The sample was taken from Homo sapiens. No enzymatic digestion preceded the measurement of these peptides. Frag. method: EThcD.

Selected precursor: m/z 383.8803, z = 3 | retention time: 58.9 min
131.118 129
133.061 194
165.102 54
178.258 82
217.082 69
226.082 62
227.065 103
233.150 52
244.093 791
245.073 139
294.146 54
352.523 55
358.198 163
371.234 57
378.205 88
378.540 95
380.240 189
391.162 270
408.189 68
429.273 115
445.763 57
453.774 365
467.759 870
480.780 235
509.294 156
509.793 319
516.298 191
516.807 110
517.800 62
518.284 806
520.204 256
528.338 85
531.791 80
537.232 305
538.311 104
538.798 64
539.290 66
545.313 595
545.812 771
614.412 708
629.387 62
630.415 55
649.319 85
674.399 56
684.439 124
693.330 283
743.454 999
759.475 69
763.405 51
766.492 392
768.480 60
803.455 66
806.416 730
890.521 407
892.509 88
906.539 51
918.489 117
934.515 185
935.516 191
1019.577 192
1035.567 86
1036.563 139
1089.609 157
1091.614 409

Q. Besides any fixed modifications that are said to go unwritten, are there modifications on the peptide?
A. No, none.

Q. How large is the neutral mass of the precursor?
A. 1148.619 Da, found by subtracting 1.00728 from the m/z and multiplying the difference by 3.

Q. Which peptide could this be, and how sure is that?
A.
* DQFERIKTL	99%

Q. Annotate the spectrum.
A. y2 +TL = 233.150, y6 = 759.475, y6^2 = 380.240, y7 +F = 906.539, y7^2 = 453.774, y8^2 +Q = 517.800, z5 = 614.412, z6 +E = 743.454, z7 +F = 890.521, z7^2 = 445.763, z8^2 +Q = 509.793, b2 +DQ = 244.093, b3 +F = 391.162, b4 +E = 520.204, c1 +D = 133.061, c3 +QF = 408.189, c4 +E = 537.232, c5 +R = 693.330, c6 +I = 806.416, c7 +K = 934.515, c7^2 = 467.759, c8 +T = 1035.567, c8^2 = 518.284, y6-H2O^2 = 371.234, y8-NH3^2 = 509.294, b2-H2O = 226.082, b2-NH3 = 227.065, prec-NH3^3 = 378.205, prec-NH3^3 isotope = 378.540, c7 isotope = 935.516